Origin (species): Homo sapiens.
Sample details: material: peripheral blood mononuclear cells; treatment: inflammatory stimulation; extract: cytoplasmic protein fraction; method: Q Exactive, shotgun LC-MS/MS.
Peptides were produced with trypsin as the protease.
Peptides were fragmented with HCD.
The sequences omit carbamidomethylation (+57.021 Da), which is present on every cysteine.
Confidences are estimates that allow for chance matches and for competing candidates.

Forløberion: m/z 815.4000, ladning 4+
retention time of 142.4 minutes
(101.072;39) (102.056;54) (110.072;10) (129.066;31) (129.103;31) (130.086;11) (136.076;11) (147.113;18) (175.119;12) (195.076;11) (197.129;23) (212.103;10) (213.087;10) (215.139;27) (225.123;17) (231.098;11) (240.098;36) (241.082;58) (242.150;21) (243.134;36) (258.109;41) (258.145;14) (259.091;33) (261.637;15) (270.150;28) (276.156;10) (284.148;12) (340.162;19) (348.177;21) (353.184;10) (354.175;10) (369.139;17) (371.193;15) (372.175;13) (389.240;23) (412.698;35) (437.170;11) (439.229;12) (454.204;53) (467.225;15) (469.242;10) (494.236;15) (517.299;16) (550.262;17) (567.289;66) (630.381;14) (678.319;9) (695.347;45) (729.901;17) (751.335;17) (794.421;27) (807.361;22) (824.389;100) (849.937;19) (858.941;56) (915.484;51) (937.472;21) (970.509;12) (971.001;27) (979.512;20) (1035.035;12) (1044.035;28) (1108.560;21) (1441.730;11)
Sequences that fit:
1. [Acetyl]-M[Oxidation]QQNIQELEEQLEEEESARQKLQLEK (confidence 90%)
Mods: acetylation on the N-terminus and oxidation on M1; Elemental formula: C135H224N38O53S; Mass error: -0.4 ppm; Cleavages seen: 12 of 25; Protein match: Myosin-9 (MYH9, P35579); Position in protein: 941-966; Species: Homo sapiens; Order not fixed by the main ion series: M1-L8, E15-K21
Identified fragments:
147.113 y1
276.156 y2
389.240 y3
517.299 y4
630.381 y5
729.901 y12++
794.421 y13++
858.941 y14++
915.484 y15++
979.512 y16++
1044.035 y17++
1108.560 y18++
129.103 y1-H2O
130.086 y1-NH3
258.145 y2-H2O
849.937 y14-H2O++
970.509 y16-H2O++
971.001 y16-NH3++
1035.035 y17-H2O++
353.184 int. IQE-H2O
371.193 int. IQE
372.175 int. ELE
101.072 Q immonium
102.056 E immonium